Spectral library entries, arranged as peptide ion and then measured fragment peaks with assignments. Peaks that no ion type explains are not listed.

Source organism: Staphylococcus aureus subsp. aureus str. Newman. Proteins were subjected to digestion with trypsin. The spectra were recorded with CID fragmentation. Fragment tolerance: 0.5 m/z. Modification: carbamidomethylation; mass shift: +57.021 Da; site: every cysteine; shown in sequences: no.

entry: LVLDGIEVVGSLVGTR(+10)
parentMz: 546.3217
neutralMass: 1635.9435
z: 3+
Mass             Abundance (%)    assignment
213.19           7                b2
325.25           17               y3-H2O
343.21           25               y3
424.31           22               y4-H2O or b4-NH3
442.39           32               y4
469.87           29               b9++
532.91           12               b11-H2O++
589.47           65               b12-H2O++
598.44           21               b12++
611.40           20               b6
647.77           42               b13++
656.64           8                y13++
676.52           22               b14++
699.56           35               y7
704.09           100              y14-H2O++
713.10           40               y14++
740.51           31               b7
741.43           7                b7 isotope
839.53           21               b8
840.60           7                b8 isotope
938.57           10               b9
1082.73          14               b11
Estimated confidence: 99%